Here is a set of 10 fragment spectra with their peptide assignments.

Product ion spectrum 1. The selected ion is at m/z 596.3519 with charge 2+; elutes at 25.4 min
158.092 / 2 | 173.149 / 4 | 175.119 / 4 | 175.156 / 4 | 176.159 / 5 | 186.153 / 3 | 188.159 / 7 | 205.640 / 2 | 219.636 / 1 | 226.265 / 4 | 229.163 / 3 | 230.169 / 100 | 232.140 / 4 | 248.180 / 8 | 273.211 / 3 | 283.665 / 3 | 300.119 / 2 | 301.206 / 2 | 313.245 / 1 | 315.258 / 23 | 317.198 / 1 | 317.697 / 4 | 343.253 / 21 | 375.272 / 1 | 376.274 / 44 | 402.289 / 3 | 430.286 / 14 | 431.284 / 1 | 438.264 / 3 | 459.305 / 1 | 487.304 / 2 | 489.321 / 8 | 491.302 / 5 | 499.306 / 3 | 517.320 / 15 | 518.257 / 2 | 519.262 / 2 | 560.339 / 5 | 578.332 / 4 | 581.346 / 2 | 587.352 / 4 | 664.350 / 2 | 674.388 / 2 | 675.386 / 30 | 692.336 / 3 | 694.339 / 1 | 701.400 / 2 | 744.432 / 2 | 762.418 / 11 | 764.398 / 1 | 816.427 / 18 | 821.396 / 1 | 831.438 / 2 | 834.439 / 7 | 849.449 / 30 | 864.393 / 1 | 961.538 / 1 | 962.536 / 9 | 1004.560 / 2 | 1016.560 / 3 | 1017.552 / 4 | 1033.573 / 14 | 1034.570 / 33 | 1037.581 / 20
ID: [TMT6plex]-ISSPSDK[TMT6plex] (prob. 0.99)
Protein match: Histone-lysine N-methyltransferase NSD2 (NSD2, O96028)
Protein positions: 192-198
Organism: Homo sapiens
Stretches of unproven order: none
Annotation: whole tag at 230.17; y1 at 376.27; y4 at 675.39; y6 at 849.45; a1 at 315.26; b1 at 343.25; b6 at 816.43; b3 at 517.32; b2 at 430.29; y5 at 762.42; a3 at 489.32; y2 at 491.30; prec-H2O 2+ at 587.35; y3 at 578.33; a2 at 402.29; b3-H2O at 499.31; y6-H2O at 831.44; b5 at 701.40; PSD internal at 300.12

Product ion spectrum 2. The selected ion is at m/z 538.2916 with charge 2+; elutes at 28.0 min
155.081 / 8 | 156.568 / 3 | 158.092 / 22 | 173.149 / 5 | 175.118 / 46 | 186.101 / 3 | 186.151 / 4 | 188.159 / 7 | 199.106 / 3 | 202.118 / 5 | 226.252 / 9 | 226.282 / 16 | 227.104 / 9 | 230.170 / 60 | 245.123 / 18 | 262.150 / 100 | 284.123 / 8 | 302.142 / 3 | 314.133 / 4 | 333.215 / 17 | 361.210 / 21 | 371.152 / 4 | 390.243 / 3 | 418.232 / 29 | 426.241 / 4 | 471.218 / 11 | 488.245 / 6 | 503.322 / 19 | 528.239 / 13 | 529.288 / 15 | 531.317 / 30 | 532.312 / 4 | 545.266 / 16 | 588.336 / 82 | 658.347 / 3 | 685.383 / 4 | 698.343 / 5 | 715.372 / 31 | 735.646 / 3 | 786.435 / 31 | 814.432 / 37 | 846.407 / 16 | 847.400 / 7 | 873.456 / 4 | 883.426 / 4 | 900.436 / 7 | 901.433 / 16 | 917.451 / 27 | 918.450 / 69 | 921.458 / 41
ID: [TMT6plex]-MGLGPESR (prob. 0.99)
Protein match: Large ribosomal subunit protein bL17m (MRPL17, Q9NRX2)
Protein positions: 18-25
Organism: Homo sapiens
Stretches of unproven order: none
Annotation: y2 at 262.15; b4 at 588.34; whole tag at 230.17; y1 at 175.12; b6 at 814.43; y7 at 715.37; a6 at 786.44; b3 at 531.32; b2 at 418.23; y1-NH3 at 158.09; b1 at 361.21; a3 at 503.32; y2-NH3 at 245.12; a1 at 333.22; y5 at 545.27; prec-H2O 2+ at 529.29; y5-NH3 at 528.24; y4-NH3 at 471.22; PE internal at 227.10; GPE internal at 284.12; GP internal at 155.08; y4 at 488.25; y7-NH3 at 698.34; GPES internal at 371.15; PES internal at 314.13; b5 at 685.38; PE-CO internal at 199.11; y6 at 658.35

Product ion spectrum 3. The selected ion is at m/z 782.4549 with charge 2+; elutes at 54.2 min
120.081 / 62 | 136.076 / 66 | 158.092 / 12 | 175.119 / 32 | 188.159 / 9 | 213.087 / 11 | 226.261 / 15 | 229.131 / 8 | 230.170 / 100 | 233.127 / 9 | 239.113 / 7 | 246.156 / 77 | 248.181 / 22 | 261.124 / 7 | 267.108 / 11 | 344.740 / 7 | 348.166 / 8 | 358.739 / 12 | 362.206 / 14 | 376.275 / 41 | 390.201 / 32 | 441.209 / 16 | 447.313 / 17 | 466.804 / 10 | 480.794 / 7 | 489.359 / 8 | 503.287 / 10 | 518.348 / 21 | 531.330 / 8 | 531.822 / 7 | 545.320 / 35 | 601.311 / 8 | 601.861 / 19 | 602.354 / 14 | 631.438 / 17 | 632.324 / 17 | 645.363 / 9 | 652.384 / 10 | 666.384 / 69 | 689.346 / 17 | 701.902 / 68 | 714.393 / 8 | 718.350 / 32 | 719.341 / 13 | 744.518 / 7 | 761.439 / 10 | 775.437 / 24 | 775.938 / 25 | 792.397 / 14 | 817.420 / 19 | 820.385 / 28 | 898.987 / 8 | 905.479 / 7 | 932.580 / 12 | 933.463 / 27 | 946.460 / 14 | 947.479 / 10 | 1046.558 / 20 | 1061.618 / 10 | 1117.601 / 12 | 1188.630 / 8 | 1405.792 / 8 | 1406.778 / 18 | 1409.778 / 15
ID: [TMT6plex]-C[Carbamidomethyl]LEGMILAAK[TMT6plex] (prob. 0.99)
Protein match: Formin-binding protein 1-like (FNBP1L, Q5T0N5)
Protein positions: 247-256
Organism: Homo sapiens
Stretches of unproven order: none
Annotation: whole tag at 230.17; y1 at 376.28; b1 at 390.20; b5 at 820.39; b6 at 933.46; y3 at 518.35; b7 at 1046.56; b4 at 689.35; b3 at 632.32; y4 at 631.44; y2 at 447.31; a1 at 362.21; a5 at 792.40; b8 at 1117.60; y7 at 932.58; y8 at 1061.62; b2 at 503.29; b9 at 1188.63; y5 at 744.52; a6 at 905.48

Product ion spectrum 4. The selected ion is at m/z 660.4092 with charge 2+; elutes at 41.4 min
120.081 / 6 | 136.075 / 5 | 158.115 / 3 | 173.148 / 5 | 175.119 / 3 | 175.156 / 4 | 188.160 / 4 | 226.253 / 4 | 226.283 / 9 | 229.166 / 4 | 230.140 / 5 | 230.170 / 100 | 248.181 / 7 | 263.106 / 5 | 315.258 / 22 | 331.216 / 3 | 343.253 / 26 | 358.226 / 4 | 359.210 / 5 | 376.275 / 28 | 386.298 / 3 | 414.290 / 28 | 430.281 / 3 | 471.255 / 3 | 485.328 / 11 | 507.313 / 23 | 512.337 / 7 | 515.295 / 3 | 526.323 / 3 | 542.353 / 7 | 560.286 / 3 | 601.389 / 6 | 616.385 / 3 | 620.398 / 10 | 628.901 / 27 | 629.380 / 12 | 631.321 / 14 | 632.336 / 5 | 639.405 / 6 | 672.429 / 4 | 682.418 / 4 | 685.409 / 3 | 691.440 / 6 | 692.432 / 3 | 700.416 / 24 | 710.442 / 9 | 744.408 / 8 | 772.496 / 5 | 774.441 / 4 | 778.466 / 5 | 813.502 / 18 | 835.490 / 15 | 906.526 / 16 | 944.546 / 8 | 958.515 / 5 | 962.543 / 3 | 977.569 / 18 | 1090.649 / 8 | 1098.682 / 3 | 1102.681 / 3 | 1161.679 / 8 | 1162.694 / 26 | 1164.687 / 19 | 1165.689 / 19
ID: [TMT6plex]-LAAGSAIMK[TMT6plex] (prob. 0.99)
Protein match: Sister chromatid cohesion protein PDS5 homolog A (PDS5A, Q29RF7)
Protein positions: 890-898
Organism: Homo sapiens
Stretches of unproven order: none
Annotation: whole tag at 230.17; b2 at 414.29; y1 at 376.28; b1 at 343.25; b6 at 700.42; y2 at 507.31; a1 at 315.26; y8 at 977.57; b7 at 813.50; y7 at 906.53; y6 at 835.49; b5 at 629.38; b3 at 485.33; y3 at 620.40; b8 at 944.55; b4 at 542.35; y4 at 691.44; a5 at 601.39; y5 at 778.47; a2 at 386.30

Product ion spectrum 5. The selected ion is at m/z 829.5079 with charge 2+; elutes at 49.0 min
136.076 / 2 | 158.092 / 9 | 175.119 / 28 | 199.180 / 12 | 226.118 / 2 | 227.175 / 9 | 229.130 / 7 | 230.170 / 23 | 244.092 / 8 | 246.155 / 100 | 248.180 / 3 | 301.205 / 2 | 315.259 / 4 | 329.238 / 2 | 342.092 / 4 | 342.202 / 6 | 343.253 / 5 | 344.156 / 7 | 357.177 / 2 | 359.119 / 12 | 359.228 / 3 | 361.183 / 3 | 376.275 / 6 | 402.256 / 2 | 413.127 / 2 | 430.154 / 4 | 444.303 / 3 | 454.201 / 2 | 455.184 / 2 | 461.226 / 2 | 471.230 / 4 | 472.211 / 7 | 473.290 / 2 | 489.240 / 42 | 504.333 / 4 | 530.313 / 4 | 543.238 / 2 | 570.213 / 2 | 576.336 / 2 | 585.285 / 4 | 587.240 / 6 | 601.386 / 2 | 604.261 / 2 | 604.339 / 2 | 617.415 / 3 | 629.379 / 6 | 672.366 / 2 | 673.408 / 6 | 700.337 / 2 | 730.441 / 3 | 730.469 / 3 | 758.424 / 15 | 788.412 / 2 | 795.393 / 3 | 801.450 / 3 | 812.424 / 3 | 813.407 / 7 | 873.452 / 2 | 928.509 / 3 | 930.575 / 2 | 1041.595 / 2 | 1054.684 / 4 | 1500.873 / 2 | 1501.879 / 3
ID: [TMT6plex]-ITC[Carbamidomethyl]PQVLIQK[TMT6plex] (prob. 0.90)
Protein match: E3 ubiquitin-protein ligase UBR1 (UBR1, Q8IWV7)
Protein positions: 1367-1376
Organism: Homo sapiens
Stretches of unproven order: P4-V6
Annotation: whole tag at 230.17; y1 at 376.28; b1 at 343.25; a1 at 315.26; y2 at 504.33; y7 at 1054.68; y3 at 617.42; b6 at 928.51; b2 at 444.30; b7 at 1041.60; a3 at 576.34

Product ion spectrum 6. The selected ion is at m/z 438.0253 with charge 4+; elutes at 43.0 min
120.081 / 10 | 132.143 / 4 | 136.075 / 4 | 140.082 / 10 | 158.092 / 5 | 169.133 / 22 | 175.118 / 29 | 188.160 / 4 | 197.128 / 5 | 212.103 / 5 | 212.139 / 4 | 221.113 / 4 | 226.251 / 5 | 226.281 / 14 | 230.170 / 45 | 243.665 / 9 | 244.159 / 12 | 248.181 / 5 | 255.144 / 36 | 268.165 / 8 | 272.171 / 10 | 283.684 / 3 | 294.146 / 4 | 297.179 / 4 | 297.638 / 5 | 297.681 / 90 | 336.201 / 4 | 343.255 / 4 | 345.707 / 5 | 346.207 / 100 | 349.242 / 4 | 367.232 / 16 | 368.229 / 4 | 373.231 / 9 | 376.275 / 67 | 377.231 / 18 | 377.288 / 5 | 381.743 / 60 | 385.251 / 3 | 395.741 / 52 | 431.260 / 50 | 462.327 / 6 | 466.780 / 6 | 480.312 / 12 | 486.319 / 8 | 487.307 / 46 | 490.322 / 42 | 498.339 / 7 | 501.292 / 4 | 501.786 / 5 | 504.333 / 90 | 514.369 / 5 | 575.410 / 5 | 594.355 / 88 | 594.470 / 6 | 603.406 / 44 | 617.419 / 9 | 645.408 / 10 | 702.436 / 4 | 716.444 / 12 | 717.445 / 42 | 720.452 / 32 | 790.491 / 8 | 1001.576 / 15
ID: [TMT6plex]-HINPVAASLIQK[TMT6plex] (prob. 0.99)
Protein match: Serine/threonine-protein kinase PLK1 (PLK1, P53350)
Protein positions: 273-284
Organism: Homo sapiens
Stretches of unproven order: S8-L9
Annotation: b4 2+ at 346.21; y2 at 504.33; b3 2+ at 297.68; b3 at 594.36; y1 at 376.28; b5 2+ at 395.74; b6 2+ at 431.26; y2-NH3 at 487.31; whole tag at 230.17; PV-CO internal at 169.13; b1 at 367.23; b8-H2O at 1001.58; b2 at 480.31; y2-NH3 2+ at 244.16; y3 at 617.42; y2-H2O at 486.32; PVA internal at 268.17; b7 2+ at 466.78; NP internal at 212.10; b8-NH3 2+ at 501.79; PV internal at 197.13; b8-H2O 2+ at 501.29

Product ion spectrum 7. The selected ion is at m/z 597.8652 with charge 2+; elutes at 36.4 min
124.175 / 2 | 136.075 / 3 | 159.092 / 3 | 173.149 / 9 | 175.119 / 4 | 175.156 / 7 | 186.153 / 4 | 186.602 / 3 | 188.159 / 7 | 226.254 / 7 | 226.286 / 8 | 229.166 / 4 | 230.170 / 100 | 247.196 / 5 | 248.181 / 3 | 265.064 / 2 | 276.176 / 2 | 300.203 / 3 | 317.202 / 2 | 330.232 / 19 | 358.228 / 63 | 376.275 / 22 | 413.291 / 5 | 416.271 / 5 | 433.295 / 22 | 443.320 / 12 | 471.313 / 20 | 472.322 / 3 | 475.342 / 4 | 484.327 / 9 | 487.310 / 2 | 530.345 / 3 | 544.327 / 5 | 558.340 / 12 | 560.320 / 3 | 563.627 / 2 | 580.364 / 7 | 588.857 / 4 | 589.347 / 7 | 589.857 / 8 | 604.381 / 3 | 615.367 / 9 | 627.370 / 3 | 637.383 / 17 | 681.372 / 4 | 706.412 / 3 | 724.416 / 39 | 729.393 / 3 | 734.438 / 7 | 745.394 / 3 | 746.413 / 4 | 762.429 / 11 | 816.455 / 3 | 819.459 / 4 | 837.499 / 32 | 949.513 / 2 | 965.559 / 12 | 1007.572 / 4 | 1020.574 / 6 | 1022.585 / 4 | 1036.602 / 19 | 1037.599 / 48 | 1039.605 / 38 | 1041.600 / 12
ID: [TMT6plex]-QISGFGK[TMT6plex] (prob. 0.99)
Protein match: Membrane cofactor protein (CD46, P15529)
Protein positions: 238-244
Organism: Homo sapiens
Stretches of unproven order: none
Annotation: whole tag at 230.17; b1 at 358.23; y5 at 724.42; y6 at 837.50; y1 at 376.28; y2 at 433.30; b2 at 471.31; a1 at 330.23; y4 at 637.38; a2 at 443.32; b3 at 558.34; b5 at 762.43; b4 at 615.37; y3 at 580.36; prec-NH3 2+ at 589.35; a5 at 734.44; y2-NH3 at 416.27; b6 at 819.46; prec-H2O 2+ at 588.86; a3 at 530.35; b5-NH3 at 745.39; y5-H2O at 706.41

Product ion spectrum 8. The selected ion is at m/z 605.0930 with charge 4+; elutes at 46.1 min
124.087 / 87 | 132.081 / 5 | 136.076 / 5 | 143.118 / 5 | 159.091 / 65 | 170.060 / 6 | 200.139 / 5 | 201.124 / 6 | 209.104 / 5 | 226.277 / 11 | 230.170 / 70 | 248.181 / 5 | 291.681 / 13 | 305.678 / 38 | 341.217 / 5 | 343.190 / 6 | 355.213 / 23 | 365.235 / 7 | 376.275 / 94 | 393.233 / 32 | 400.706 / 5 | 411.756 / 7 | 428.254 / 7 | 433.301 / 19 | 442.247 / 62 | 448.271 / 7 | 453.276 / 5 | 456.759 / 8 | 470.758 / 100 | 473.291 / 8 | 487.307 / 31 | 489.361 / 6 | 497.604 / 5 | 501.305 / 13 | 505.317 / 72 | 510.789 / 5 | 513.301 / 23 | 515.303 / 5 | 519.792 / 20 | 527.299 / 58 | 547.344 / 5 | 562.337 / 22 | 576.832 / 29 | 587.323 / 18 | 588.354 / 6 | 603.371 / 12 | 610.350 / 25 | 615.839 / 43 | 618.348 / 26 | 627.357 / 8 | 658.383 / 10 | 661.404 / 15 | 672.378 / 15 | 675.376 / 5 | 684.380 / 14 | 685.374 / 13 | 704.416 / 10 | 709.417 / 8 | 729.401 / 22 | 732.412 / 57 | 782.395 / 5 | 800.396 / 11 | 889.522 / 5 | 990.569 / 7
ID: [TMT6plex]-GK[TMT6plex]LEDGDGINLNDIEK[TMT6plex] (prob. 0.90)
Protein match: CBP80/20-dependent translation initiation factor (CTIF, O43310)
Protein positions: 148-163
Organism: Homo sapiens
Stretches of unproven order: G1-D5, G6-D7, L11-I14
Annotation: y1 at 376.28; y2 at 505.32; whole tag at 230.17; b8 2+ at 615.84; y2-H2O at 487.31; b10 2+ at 729.40; b7 2+ at 587.32; b9 2+ at 672.38; b5 2+ at 501.31; INL internal at 341.22

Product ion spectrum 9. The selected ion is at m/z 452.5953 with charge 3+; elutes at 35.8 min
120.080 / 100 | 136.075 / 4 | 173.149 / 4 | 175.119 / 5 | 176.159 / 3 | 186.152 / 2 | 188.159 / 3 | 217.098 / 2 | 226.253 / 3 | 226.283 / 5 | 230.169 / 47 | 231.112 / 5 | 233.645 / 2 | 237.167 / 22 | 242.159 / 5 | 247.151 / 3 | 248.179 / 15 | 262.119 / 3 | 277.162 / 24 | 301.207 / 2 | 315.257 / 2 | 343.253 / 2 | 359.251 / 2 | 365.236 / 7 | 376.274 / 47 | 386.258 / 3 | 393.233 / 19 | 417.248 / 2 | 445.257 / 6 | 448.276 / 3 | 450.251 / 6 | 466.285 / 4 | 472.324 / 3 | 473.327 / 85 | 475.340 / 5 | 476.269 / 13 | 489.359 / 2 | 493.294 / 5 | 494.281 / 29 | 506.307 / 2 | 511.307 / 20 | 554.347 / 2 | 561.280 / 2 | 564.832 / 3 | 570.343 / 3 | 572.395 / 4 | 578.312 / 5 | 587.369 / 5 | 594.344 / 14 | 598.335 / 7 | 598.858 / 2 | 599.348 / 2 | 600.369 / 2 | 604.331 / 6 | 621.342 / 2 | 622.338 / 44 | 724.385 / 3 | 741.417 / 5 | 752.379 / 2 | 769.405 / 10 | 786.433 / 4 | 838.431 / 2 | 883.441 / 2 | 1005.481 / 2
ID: [TMT6plex]-YTQFNPK[TMT6plex] (prob. 0.99)
Protein match: Bifunctional UDP-N-acetylglucosamine 2-epimerase/N-acetylmannosamine kinase (GNE, Q9Y223)
Protein positions: 434-440
Organism: Homo sapiens
Stretches of unproven order: none
Annotation: immonium F at 120.08; y2 at 473.33; whole tag at 230.17; y1 at 376.27; b3 at 622.34; b2 at 494.28; y2 2+ at 237.17; b1 at 393.23; a3 at 594.34; b2-H2O at 476.27; b4 at 769.41; a1 at 365.24; b3-H2O at 604.33; y3 at 587.37; a2 at 466.29; immonium Y at 136.08; FN internal at 262.12; y3-NH3 at 570.34; b5 at 883.44; y1-NH3 at 359.25; b4-NH3 at 752.38

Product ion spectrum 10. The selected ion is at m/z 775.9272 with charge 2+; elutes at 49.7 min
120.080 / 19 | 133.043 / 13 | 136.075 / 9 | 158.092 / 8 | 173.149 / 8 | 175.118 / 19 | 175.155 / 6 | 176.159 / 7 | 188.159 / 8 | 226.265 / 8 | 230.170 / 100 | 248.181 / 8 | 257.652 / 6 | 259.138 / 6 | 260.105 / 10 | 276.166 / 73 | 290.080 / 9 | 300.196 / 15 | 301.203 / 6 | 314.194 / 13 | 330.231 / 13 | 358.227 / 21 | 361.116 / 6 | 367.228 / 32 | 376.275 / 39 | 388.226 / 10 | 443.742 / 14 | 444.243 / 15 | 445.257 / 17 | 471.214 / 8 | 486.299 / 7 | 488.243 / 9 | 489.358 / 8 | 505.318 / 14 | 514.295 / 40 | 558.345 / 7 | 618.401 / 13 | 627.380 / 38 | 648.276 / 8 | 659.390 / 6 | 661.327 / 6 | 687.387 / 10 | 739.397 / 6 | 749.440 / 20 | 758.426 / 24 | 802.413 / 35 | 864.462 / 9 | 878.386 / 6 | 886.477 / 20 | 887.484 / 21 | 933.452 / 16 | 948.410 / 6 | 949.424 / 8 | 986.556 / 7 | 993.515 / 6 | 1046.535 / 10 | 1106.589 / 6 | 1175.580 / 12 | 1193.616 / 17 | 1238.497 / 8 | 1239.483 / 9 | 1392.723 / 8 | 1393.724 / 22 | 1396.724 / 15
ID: [TMT6plex]-QSLEDMLEK[TMT6plex] (prob. 0.99)
Protein match: Beta-1,3-galactosyltransferase 6 (B3GALT6, Q96L58)
Protein positions: 281-289
Organism: Homo sapiens
Stretches of unproven order: none
Annotation: whole tag at 230.17; y1 at 376.28; b5 at 802.41; b1 at 358.23; y4 at 749.44; b2 at 445.26; y8 at 1193.62; b6 at 933.45; y2 at 505.32; y3 at 618.40; a1 at 330.23; b8 at 1175.58; b7 at 1046.54; b4 at 687.39; y5 at 864.46; b3 at 558.35; y6 at 993.52; a4 at 659.39; y7 at 1106.59

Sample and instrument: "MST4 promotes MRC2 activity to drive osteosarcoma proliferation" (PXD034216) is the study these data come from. Source organism: Homo sapiens. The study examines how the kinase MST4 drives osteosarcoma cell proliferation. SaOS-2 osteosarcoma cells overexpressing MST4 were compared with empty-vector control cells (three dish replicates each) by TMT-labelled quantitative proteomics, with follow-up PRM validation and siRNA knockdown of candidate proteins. Protease used: trypsin. For these measurements the instrument was Orbitrap Fusion and fragmentation was done by HCD.